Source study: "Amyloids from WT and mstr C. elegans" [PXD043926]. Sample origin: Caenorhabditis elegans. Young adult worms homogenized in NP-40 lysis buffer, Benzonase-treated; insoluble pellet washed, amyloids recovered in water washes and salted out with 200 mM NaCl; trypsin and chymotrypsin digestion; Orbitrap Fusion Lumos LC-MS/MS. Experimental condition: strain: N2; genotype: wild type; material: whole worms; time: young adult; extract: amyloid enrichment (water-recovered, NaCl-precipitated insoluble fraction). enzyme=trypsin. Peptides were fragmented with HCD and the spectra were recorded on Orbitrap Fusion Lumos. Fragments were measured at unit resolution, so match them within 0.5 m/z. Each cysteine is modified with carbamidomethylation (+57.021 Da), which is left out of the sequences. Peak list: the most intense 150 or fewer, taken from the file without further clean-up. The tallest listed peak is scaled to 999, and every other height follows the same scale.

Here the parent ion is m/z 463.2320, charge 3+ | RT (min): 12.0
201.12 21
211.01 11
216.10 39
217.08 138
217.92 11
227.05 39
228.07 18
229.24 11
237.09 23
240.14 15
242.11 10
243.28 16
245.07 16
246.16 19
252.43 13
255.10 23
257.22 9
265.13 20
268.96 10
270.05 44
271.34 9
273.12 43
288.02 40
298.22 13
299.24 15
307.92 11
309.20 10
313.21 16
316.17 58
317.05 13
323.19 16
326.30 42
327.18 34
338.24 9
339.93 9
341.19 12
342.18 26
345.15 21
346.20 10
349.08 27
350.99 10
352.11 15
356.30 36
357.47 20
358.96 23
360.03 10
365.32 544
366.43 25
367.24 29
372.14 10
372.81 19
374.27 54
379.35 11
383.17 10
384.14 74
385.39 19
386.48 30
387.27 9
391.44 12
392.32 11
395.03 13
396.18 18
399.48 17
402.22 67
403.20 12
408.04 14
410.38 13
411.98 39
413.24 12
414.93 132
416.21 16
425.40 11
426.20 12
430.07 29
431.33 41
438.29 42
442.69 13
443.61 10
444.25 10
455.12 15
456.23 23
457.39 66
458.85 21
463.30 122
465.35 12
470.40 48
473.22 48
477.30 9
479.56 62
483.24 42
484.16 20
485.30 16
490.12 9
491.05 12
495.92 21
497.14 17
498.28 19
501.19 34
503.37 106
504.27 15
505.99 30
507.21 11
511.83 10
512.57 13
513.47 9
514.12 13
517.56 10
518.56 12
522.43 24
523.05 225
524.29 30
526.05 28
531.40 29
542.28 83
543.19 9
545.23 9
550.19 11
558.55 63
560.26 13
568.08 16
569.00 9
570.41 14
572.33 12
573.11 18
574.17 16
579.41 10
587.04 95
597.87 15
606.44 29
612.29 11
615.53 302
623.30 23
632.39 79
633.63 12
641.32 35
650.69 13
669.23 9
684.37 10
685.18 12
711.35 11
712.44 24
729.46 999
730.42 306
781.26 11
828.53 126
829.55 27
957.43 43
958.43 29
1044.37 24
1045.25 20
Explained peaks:
y3 +KAR: 374.27
y4 +E: 503.37
y5 +E: 632.39
y6 +P: 729.46
y6^2: 365.32
y7 +V: 828.53
y7^2: 414.93
y9^2 +SE: 523.05
y11^2 +GA: 587.04
y12^2 +G: 615.53
b3 +GTG: 216.10
b4 +G: 273.12
b6 +AS: 431.33
y6-NH3: 712.44
b7-H2O: 542.28
b8-H2O: 641.32
y4 iso1: 504.27
b7-H2O iso1: 543.19
y6 iso1: 730.42
y7 iso1: 829.55
Top hit: GTGGASEVPEEKAR
Estimated confidence: 99%
Other possibilities: none close
Chemical formula: C56H94N18O23; Theoretical neutral mass: 1386.6739 Da; Mass error: +0.2 ppm; Intensity explained: 53%; Bond coverage: 10 of 13; Protein: Calponin-like protein OV9M (clik-1, Q23050); Residues: 182-195; Organism: Caenorhabditis elegans; Order taken from the database: G1-T2, K12-R14